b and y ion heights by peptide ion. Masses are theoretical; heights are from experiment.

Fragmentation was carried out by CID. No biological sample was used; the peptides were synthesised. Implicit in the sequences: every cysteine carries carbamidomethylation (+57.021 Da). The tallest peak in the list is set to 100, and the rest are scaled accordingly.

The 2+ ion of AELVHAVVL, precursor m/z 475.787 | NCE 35
-----
- 201.09 [6.5] b2
- 231.17 [54.1] y2
- 275.65 [0.1] b5 2+
- 311.17 [0.4] b6 2+
- 314.17 [3.3] b3
- 319.21 [0.5] y6 2+
- 330.24 [0.9] y3
- 360.71 [6.6] b7 2+
- 375.75 [3.6] y7 2+
- 401.28 [7.3] y4
- 410.24 [42.3] b8 2+
- 413.24 [2.8] b4
- 440.27 [3.2] y8 2+
- 538.33 [4.6] y5
- 550.30 [2.7] b5
- 621.34 [2.2] b6
- 637.40 [4.5] y6
- 720.40 [100.0] b7
- 750.49 [12.2] y7
- 819.47 [52.0] b8
- 879.53 [0.1] y8
-----

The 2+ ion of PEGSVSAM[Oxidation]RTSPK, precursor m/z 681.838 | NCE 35
-----
- 244.17 [47.8] y2
- 284.12 [37.0] b3
- 331.20 [3.9] y3
- 371.16 [14.5] b4
- 432.25 [14.6] y4
- 466.22 [11.5] b9 2+
- 470.22 [14.6] b5
- 516.74 [10.8] b10 2+
- 568.79 [100.0] y11 2+
- 588.35 [24.9] y5
- 608.78 [31.0] b12 2+
- 628.29 [55.5] b7
- 633.31 [16.5] y12 2+
- 806.42 [31.8] y7
- 893.45 [89.2] y8
- 931.43 [11.1] b9
- 992.52 [7.5] y9
- 1079.55 [9.3] y10
- 1119.51 [41.8] b11
- 1136.57 [9.1] y11
- 1216.56 [6.3] b12
-----

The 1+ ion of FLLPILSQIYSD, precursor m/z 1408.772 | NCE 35
-----
- 471.30 [1.8] b4
- 497.22 [0.6] y4
- 584.38 [8.2] b5
- 625.28 [1.9] y5
- 697.46 [18.9] b6
- 712.31 [3.5] y6
- 784.50 [5.8] b7
- 825.40 [9.3] y7
- 912.56 [53.6] b8
- 938.48 [1.3] y8
- 1025.64 [100.0] b9
- 1035.54 [64.5] y9
- 1148.62 [27.9] y10
- 1188.70 [67.0] b10
- 1261.70 [0.2] y11
- 1275.73 [39.7] b11
-----